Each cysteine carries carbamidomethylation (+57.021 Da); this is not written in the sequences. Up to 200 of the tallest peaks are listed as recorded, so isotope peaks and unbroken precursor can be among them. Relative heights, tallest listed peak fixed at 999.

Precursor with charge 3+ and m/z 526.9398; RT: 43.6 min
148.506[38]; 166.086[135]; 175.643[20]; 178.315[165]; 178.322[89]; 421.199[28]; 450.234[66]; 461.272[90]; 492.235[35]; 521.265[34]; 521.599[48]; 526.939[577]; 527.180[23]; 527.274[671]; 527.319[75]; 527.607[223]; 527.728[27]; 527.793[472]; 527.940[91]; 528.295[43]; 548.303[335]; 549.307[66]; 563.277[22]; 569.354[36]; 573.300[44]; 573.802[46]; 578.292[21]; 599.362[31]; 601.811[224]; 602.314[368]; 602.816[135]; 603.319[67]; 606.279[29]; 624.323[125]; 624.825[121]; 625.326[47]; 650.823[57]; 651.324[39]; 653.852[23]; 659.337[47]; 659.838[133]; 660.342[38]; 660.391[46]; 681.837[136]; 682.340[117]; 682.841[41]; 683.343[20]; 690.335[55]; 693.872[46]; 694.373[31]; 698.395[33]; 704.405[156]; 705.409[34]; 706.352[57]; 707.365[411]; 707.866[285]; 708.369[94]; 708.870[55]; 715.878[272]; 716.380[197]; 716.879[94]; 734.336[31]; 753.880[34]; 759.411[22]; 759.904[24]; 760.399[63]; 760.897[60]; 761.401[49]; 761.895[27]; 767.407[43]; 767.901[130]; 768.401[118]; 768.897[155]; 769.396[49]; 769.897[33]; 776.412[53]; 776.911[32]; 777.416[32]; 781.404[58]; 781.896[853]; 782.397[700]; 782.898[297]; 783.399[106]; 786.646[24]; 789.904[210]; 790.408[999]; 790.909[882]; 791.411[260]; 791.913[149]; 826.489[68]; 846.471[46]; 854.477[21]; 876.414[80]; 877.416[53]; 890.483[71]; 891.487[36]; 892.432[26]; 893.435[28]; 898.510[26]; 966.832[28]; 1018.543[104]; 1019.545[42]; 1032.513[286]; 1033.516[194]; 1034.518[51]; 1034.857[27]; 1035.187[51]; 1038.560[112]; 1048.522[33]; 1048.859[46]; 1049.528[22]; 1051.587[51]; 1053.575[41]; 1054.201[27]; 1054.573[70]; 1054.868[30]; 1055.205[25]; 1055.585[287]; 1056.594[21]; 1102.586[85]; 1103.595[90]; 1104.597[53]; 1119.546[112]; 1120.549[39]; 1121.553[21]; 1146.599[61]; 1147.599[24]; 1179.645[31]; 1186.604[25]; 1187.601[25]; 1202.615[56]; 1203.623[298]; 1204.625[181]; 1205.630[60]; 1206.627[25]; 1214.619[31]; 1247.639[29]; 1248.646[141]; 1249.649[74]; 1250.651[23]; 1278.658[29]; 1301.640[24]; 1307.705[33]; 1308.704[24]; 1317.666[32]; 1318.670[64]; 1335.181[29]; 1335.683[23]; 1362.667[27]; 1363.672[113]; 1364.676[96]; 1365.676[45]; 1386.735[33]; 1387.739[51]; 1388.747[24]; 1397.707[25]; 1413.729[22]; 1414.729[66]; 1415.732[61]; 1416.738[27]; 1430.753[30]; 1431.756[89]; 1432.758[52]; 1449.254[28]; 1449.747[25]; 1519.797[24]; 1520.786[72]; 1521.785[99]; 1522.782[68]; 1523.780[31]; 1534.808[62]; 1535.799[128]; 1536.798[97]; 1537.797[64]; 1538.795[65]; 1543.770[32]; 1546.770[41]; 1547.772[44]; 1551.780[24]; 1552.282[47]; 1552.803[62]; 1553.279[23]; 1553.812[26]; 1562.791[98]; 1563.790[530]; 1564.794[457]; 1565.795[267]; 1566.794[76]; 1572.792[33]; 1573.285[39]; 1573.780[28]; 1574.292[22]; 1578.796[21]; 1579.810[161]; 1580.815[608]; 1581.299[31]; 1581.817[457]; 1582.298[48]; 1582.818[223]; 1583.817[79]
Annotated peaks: 166.086 = y1 +F, 450.234 = y4 +GNI, 578.292 = y5 +Q, 706.352 = y6 +Q, 892.432 = y7 +W, 1048.522 = y8 +R, 690.335 = z6, 876.414 = z7 +W, 1032.513 = z8 +R, 1119.546 = z9 +S, 1247.639 = z10 +K, 624.323 = z10²⁺, 1362.667 = z11 +D, 681.837 = z11²⁺, 1186.604 = b10, 650.823 = b11²⁺ +N, 1413.729 = b12 +I, 707.365 = b12²⁺, 461.272 = c4, 548.303 = c5 +S, 704.405 = c6 +R, 890.483 = c7 +W, 1018.543 = c8 +Q, 1146.599 = c9 +Q, 573.802 = c9²⁺, 1203.623 = c10 +G, 602.314 = c10²⁺, 1317.666 = c11 +N, 659.337 = c11²⁺, 1430.753 = c12 +I, 715.878 = c12²⁺, 877.416 = z7+H, 1033.516 = z8+H, 1120.549 = z9+H, 1248.646 = z10+H, 1363.672 = z11+H, 1202.615 = c10-H, 521.265 = p-NH3³⁺, 526.939 = p³⁺, 789.904 = p²⁺, 1578.796 = p, 521.599 = p-NH3³⁺ 13C, 527.274 = p³⁺ 13C, 527.607 = p³⁺ 13C2, 527.940 = p³⁺ 13C3, 549.307 = c5 13C, 602.816 = c10²⁺ 13C, 603.319 = c10²⁺ 13C2, 624.825 = z10²⁺ 13C, 625.326 = z10²⁺ 13C2, 651.324 = b11²⁺ 13C, 682.340 = z11²⁺ 13C, 682.841 = z11²⁺ 13C2, 683.343 = z11²⁺ 13C3, 705.409 = c6 13C, 707.866 = b12²⁺ 13C, 708.369 = b12²⁺ 13C2, 708.870 = b12²⁺ 13C3, 716.380 = c12²⁺ 13C, 716.879 = c12²⁺ 13C2, 891.487 = c7 13C, 893.435 = y7 13C, 1019.545 = c8 13C, 1034.518 = z8+H 13C, 1049.528 = y8 13C, 1121.553 = z9+H 13C, 1147.599 = c9 13C, 1187.601 = b10 13C, 1204.625 = c10 13C, 1205.630 = c10 13C2, 1206.627 = c10 13C3, 1249.649 = z10+H 13C, 1250.651 = z10+H 13C2, 1364.676 = z11+H 13C, 1365.676 = z11+H 13C2
Potential peptides:
* TVDKSRWQQGNIF, probability 99%
Chemical formula: C70H107N21O21 | Monoisotopic mass: 1577.7950 Da | Mass error: +1.6 ppm | Intensity explained: 38% | Backbone bonds with an ion: 11 of 12 | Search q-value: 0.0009 | Protein: Immunoglobulin heavy constant gamma 3 (IGHG3, P01860) | Protein positions: 341-353 | Protein's organism: Homo sapiens | Precursor neutral mass: 1577.798 Da

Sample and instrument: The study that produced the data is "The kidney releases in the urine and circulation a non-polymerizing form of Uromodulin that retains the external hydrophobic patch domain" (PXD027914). Organism of origin: Homo sapiens. Experimental condition: method: Orbitrap Fusion Lumos, chymotrypsin digest, EThcD. Peptides were generated by digestion with chymotrypsin. Precursor fragmentation: EThcD.